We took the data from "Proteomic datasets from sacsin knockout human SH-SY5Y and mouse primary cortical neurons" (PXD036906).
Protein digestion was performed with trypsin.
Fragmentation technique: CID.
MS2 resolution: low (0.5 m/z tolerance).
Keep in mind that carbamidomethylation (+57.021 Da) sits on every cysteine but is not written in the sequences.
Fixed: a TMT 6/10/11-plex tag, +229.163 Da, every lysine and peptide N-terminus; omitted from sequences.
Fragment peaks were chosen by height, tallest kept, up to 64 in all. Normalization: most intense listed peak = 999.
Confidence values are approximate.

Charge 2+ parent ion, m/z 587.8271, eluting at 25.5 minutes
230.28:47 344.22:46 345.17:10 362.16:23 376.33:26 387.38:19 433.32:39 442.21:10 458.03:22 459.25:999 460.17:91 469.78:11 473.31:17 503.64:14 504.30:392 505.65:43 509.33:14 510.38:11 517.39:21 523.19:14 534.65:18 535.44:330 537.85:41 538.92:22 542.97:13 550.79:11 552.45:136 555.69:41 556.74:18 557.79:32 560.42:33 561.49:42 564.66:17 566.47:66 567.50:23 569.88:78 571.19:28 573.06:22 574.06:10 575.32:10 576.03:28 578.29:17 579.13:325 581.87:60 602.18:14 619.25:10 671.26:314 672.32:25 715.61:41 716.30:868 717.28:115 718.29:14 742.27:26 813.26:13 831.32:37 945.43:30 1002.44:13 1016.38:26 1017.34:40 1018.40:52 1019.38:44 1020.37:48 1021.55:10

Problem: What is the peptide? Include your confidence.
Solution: NDPDAGK
Chance of being right: 99%

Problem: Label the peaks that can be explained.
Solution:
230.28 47 none
344.22 46 b1
345.17 10 none
362.16 23 none
376.33 26 y1
387.38 19 none
433.32 39 y2
442.21 10 none
458.03 22 none
459.25 999 b2
460.17 91 b2 isotope
469.78 11 none
473.31 17 none
503.64 14 none
504.30 392 y3
505.65 43 none
509.33 14 none
510.38 11 none
517.39 21 none
523.19 14 none
534.65 18 none
535.44 330 none
537.85 41 none
538.92 22 none
542.97 13 none
550.79 11 none
552.45 136 none
555.69 41 none
556.74 18 none
557.79 32 none
560.42 33 none
561.49 42 none
564.66 17 none
566.47 66 none
567.50 23 none
569.88 78 none
571.19 28 none
573.06 22 none
574.06 10 none
575.32 10 none
576.03 28 none
578.29 17 none
579.13 325 p-H2O++
581.87 60 none
602.18 14 none
619.25 10 none
671.26 314 b4
672.32 25 b4 isotope
715.61 41 none
716.30 868 y5
717.28 115 y5 isotope
718.29 14 none
742.27 26 b5
813.26 13 none
831.32 37 y6
945.43 30 none
1002.44 13 none
1016.38 26 none
1017.34 40 none
1018.40 52 none
1019.38 44 none
1020.37 48 none
1021.55 10 none

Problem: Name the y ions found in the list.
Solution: y1, y2, y3, y5 and y6.

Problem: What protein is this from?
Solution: Embigin (Emb, P21995), residues 293 to 299.